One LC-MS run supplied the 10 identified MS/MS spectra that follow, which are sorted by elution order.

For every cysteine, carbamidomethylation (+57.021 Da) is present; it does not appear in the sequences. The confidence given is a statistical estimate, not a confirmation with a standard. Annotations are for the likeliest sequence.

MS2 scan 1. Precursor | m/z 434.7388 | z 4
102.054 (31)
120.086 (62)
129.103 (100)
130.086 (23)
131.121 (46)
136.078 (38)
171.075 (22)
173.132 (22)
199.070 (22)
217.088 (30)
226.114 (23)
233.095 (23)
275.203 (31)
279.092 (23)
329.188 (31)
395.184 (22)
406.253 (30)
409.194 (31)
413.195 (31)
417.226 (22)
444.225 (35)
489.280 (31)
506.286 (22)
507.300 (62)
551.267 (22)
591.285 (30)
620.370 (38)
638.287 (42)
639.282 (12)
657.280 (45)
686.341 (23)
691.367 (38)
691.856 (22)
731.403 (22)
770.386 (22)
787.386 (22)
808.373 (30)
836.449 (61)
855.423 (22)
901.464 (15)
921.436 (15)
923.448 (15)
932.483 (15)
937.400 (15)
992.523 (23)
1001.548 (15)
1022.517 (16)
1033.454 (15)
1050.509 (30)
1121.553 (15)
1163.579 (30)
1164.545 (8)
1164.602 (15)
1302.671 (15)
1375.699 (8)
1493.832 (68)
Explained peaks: 102.054 imm. E, 129.103 y1-H2O+, 130.086 y1-NH3+, 275.203 y2+, 329.188 b3+, 406.253 y3+, 489.280 y4-H2O+, 507.300 y4+, 620.370 y5+, 731.403 y6-H2O+, 787.386 b7+, 836.449 y7+
Likeliest peptide: LQSSNKEISELTMKK, 99%
Formula: C73H130N20O26S; Matched intensity: 30%; Observed mass: 1734.926 Da

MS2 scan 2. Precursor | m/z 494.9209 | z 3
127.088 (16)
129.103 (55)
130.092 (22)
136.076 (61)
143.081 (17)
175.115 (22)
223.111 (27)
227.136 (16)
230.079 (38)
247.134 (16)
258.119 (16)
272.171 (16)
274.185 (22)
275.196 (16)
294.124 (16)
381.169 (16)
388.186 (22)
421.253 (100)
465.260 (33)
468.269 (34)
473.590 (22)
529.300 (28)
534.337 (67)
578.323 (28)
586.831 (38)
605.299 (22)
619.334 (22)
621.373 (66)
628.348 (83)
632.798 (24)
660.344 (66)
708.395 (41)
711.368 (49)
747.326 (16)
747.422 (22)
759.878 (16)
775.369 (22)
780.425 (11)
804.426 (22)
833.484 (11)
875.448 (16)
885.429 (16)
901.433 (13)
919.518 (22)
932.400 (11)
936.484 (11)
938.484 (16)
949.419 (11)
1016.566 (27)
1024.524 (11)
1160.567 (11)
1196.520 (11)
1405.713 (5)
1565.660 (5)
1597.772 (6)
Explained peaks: 136.076 imm. Y, 274.185 y2+, 388.186 b6++, 421.253 y3+, 465.260 int. RPPN, 473.590 precursor-CH4SO+++, 534.337 y4+, 578.323 y10-NH3++, 586.831 y10++, 605.299 b10++, 621.373 y5+, 628.348 y11-CH4SO++, 660.344 y11++, 708.395 y6+, 775.369 b6+, 804.426 y7-H2O+, 932.400 b8-NH3+, 949.419 b8+, 1016.566 y9+
Likeliest peptide: YM(+15.99)RPPNSSLFVR, 99%
Formula: C66H103N19O18S; Matched intensity: 53%; Observed mass: 1481.741 Da

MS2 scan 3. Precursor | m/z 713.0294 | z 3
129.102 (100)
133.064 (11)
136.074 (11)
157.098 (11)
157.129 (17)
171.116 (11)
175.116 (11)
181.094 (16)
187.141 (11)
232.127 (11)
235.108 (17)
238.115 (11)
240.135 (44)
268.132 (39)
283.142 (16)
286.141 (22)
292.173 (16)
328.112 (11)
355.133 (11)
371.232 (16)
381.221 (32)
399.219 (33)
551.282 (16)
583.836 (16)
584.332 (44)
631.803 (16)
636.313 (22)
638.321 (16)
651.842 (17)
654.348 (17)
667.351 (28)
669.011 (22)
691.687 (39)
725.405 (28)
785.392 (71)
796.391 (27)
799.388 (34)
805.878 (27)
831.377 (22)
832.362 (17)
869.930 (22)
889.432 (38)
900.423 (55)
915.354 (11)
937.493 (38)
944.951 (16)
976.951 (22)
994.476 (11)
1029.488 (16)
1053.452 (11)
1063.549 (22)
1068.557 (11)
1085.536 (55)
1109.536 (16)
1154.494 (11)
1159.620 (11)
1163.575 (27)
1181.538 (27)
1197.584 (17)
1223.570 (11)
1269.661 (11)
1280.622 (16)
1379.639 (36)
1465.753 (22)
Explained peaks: 136.074 imm. Y, 157.098 a2+, 232.127 y2+, 268.132 b3-H2O+, 286.141 b3+, 399.219 b4+, 725.405 b7+, 799.388 y6+, 805.878 y14++, 869.930 y15++, 889.432 b16++, 937.493 b9+, 944.951 b17-NH3++, 1063.549 b11-H2O+
Likeliest peptide: SPTIKPTPDGSKEYFEKVN, 90%
Formula: C96H149N23O32; Matched intensity: 23%; Observed mass: 2136.066 Da

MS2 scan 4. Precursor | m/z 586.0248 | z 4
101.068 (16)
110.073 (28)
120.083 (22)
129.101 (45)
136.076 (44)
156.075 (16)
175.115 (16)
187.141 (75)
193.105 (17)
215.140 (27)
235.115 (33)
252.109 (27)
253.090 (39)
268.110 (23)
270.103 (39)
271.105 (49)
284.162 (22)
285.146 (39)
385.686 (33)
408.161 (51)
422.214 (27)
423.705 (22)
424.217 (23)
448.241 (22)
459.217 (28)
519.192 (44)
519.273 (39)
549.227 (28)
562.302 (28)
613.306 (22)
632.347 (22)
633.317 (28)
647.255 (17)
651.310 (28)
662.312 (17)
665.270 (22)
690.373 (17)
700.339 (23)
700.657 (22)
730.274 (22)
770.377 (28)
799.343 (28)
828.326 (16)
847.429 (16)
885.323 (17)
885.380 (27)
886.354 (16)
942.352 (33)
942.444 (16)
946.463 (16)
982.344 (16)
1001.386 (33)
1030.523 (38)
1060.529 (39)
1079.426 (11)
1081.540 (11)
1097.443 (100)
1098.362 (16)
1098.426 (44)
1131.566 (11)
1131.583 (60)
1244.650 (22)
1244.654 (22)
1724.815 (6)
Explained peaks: 110.073 imm. H, 120.083 imm. F, 136.076 imm. Y, 156.075 y1+, 187.141 a2+, 215.140 b2+, 252.109 int. HN, 253.090 y2-H2O+, 271.105 y2+, 408.161 y3+, 422.214 int. HVNA, 424.217 b7++, 519.192 y4-NH3+, 549.227 y9++, 613.306 b5+, 647.255 y5-H2O+, 665.270 y5+, 828.326 y6+, 847.429 b7+, 1060.529 b9+, 1079.426 y9-H2O+, 1097.443 y9+, 1131.566 b10+, 1244.654 b11+
Likeliest peptide: TLFHNPHVNALPDGYEQHDH, 99%
Formula: C104H145N31O32; Matched intensity: 43%; Observed mass: 2340.070 Da

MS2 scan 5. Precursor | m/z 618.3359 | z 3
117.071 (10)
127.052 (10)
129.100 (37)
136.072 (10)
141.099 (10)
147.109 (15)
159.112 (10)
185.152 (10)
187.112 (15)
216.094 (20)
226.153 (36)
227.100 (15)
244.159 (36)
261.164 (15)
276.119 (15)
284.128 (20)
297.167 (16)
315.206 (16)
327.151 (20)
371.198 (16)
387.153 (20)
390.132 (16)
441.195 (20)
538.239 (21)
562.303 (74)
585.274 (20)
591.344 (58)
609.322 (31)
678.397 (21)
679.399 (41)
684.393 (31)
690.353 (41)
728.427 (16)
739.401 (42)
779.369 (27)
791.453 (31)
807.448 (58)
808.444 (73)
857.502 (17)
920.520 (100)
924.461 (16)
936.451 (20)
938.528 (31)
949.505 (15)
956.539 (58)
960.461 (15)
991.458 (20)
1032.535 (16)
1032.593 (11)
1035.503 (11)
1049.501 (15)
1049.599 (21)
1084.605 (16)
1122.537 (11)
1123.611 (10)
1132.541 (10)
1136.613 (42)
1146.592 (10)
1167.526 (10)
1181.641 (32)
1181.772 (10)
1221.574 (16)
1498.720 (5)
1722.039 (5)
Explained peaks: 226.153 y2-H2O+, 315.206 y3+, 387.153 b4+, 591.344 y11++, 684.393 y13++, 728.427 y7+, 791.453 y15++, 938.528 y9-H2O+, 956.539 y9+
Likeliest peptide: GDVDVSVPKVEGDIKAPK, 90%
Formula: C81H137N21O28; Matched intensity: 19%; Observed mass: 1851.986 Da

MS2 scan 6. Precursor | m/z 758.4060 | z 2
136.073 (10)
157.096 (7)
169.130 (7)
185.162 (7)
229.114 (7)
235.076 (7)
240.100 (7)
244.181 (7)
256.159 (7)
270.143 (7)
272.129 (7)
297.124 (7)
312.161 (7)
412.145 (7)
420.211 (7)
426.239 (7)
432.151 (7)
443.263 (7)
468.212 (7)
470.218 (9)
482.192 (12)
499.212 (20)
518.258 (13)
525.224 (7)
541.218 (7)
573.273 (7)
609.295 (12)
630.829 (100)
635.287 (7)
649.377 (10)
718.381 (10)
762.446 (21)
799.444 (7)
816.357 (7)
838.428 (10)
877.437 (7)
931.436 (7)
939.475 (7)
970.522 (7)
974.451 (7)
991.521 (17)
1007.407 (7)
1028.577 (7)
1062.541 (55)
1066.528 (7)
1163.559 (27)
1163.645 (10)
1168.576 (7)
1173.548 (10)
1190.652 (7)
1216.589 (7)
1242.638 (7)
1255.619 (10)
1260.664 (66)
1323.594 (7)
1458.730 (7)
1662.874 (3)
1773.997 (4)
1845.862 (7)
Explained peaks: 157.096 b2+, 518.258 y5-H2O+, 630.829 y12++, 762.446 y7+, 991.521 y9+, 1062.541 y10+, 1242.638 y12-H2O+, 1260.664 y12+
Likeliest peptide: VGVPTANDIIQSSSK, 90%
Formula: C64H110N18O24; Matched intensity: 41%; Observed mass: 1514.797 Da

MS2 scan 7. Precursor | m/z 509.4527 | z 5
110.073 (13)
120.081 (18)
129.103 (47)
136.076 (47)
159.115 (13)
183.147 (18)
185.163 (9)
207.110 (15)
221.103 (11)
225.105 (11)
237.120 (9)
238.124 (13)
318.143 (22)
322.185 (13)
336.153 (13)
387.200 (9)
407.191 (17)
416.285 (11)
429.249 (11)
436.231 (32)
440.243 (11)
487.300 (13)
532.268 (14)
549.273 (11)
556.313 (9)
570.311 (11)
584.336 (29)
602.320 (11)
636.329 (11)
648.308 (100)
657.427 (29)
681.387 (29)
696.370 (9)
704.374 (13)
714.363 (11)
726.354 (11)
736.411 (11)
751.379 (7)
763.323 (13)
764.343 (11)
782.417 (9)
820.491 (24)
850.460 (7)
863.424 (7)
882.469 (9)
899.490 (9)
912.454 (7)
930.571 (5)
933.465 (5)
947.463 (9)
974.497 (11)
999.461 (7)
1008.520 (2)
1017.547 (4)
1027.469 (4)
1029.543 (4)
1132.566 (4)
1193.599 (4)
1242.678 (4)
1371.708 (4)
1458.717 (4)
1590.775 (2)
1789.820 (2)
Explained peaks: 110.073 imm. H, 120.081 imm. F, 136.076 imm. Y, 318.143 b3-H2O+, 322.185 y2+, 336.153 b3+, 407.191 b4+, 436.231 y3+, 648.308 y5+, 763.323 y6+, 999.461 y8+
Likeliest peptide: ATYAPLSVM(+15.99)HSEKLHVDPDNFR, 90%
Formula: C112H171N31O35S; Matched intensity: 34%; Observed mass: 2542.227 Da

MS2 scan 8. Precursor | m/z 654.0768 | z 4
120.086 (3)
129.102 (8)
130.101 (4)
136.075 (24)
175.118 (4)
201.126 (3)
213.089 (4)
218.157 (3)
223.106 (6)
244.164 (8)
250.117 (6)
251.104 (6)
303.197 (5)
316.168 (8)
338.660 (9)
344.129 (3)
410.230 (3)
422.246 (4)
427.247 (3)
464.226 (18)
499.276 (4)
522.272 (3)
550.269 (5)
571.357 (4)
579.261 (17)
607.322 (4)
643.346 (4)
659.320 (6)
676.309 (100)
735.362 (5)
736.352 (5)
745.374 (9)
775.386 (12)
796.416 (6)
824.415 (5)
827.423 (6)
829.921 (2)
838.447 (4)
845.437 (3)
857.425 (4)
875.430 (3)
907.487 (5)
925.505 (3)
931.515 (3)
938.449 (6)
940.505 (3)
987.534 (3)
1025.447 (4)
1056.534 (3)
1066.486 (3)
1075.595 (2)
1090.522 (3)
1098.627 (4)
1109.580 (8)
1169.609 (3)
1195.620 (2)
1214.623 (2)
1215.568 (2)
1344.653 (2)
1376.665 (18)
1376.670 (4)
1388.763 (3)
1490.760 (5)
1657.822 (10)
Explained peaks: 136.075 imm. Y, 175.118 y1+, 213.089 int. PD, 251.104 int. SY, 316.168 y3-NH3+, 338.660 y6++, 344.129 int. PDM, 464.226 y4+, 579.261 y5+, 676.309 y6+, 745.374 b13++, 775.386 y7+, 829.921 b15-NH3++, 938.449 y8+, 940.505 b8+, 1376.665 b12+, 1657.822 b15-H2O+
Likeliest peptide: KANIRDNQDGTYLVSYVPDMTGR, 90%
Formula: C111H177N33O38S; Matched intensity: 56%; Observed mass: 2612.278 Da

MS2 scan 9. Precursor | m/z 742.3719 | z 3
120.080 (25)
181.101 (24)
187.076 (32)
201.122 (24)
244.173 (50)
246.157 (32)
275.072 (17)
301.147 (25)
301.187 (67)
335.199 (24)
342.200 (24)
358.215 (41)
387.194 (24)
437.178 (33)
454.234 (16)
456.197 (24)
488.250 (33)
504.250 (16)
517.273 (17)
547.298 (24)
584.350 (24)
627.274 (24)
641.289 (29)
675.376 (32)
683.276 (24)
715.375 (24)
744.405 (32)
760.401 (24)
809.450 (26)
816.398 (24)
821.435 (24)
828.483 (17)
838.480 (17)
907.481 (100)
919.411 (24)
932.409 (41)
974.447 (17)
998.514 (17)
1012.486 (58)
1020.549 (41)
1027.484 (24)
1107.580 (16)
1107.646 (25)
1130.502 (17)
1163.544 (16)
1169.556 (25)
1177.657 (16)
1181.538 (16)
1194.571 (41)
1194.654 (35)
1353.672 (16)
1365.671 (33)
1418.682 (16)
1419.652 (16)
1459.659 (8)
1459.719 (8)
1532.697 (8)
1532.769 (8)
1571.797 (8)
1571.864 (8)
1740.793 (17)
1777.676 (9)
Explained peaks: 454.234 y7++, 744.405 y6+, 932.409 b8+, 1020.549 y8+, 1107.580 y9+
Likeliest peptide: NCTVEITNVSSIYCLINPK, 90%
Formula: C95H157N25O32S2; Matched intensity: 9%; Observed mass: 2224.094 Da

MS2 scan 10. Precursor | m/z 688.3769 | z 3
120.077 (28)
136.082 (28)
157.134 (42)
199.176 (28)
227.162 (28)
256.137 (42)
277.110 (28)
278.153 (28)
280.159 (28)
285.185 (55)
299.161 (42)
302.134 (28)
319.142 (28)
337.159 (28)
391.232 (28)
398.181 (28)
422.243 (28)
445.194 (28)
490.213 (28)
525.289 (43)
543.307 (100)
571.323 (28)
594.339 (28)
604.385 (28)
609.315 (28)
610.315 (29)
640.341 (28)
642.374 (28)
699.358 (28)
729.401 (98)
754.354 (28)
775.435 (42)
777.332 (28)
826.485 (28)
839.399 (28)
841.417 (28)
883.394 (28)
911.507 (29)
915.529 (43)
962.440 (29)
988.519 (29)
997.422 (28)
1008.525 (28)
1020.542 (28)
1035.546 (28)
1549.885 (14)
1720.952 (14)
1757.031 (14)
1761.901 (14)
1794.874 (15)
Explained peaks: 120.077 imm. F, 157.134 a2+, 525.289 y5-H2O+, 543.307 y5+, 642.374 y6+, 729.401 y7+, 915.529 y9+, 1035.546 b10+
Likeliest peptide: ALNAAYIFNGLSVSVPGLEK, 90%
Formula: C95H151N23O28; Matched intensity: 26%; Observed mass: 2062.109 Da

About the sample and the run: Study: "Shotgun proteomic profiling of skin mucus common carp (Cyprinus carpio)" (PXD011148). The origin of the sample is Cyprinus carpio. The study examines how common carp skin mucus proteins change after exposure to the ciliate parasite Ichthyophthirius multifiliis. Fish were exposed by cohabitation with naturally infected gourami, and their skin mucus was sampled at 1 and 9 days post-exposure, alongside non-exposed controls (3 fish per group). Digested with trypsin. These spectra were measured on TripleTOF 5600.